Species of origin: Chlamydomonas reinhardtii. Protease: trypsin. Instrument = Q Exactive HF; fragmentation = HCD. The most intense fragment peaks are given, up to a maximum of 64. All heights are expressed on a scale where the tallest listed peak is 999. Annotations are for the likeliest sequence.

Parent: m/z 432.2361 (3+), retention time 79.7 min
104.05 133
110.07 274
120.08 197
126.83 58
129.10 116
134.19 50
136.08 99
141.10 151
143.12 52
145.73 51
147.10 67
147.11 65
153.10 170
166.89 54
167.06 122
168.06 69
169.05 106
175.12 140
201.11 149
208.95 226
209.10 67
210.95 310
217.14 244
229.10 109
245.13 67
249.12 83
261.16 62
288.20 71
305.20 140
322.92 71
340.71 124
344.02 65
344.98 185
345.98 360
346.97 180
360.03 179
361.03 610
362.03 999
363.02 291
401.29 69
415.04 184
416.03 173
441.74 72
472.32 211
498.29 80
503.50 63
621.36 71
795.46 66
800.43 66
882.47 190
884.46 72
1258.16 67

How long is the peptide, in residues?
Residue count: 12.

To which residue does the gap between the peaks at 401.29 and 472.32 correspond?
The observed gap, 71.03, agrees with the residue mass of alanine (A), 71.04.

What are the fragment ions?
y1 = 175.12; y2 = 288.20; y3 = 401.29; y4 = 472.32; y5++ = 305.20; y6++ = 340.71; y8 = 882.47; y8++ = 441.74; y9++ = 498.29; a2 = 141.10; M immonium = 104.05; H immonium = 110.07

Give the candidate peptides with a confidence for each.
APMLSDAHALLR
Certainty: confident, 99%